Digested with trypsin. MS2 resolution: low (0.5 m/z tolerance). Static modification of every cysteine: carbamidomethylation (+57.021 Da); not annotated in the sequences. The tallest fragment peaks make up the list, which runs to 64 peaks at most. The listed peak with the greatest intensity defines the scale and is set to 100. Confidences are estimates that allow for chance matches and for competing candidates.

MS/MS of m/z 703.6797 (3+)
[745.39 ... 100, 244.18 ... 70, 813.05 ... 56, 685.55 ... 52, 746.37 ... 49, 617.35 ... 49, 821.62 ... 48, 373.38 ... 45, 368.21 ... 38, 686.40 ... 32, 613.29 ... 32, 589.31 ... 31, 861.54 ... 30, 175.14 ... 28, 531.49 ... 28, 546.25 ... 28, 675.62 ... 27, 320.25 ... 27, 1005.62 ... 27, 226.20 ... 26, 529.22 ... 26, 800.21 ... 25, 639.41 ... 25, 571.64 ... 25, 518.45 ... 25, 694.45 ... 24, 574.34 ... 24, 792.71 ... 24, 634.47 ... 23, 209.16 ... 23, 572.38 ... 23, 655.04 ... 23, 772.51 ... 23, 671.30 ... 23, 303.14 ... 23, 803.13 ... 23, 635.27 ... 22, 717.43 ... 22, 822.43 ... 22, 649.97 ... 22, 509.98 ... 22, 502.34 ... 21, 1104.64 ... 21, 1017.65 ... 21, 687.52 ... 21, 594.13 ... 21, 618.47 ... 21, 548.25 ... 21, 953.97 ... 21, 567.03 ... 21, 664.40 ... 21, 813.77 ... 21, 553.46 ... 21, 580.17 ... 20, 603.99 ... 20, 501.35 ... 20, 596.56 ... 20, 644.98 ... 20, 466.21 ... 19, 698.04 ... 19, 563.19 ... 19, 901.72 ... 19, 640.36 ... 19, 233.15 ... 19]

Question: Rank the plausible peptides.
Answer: YRPEAQPYSSTGPKSSEPK, probability 99%

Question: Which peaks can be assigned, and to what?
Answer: [(244.18, "y_2"), (373.38, "y_3"), (675.62, "y_6"), (772.51, "y_7"), (466.21, "y_9^2"), (1017.65, "y_10"), (1104.64, "y_11"), (634.47, "y_12^2"), (320.25, "b_2"), (209.16, "b_3^2"), (546.25, "b_4"), (617.35, "b_5"), (745.39, "b_6"), (1005.62, "b_8"), (226.20, "y_2-18"), (303.14, "b_2-17"), (529.22, "b_4-17 or y_5-18"), (698.04, "precursor-18^3"), (618.47, "b_5 iso1"), (746.37, "b_6 iso1")]

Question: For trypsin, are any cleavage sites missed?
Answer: 1: after K14.

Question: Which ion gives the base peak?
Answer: The peak at m/z 745.39 comes from b_6, that is, the first 6 residues (YRPEAQ), charge 1+.

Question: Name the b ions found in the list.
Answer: b2, b3, b4, b5, b6 and b8.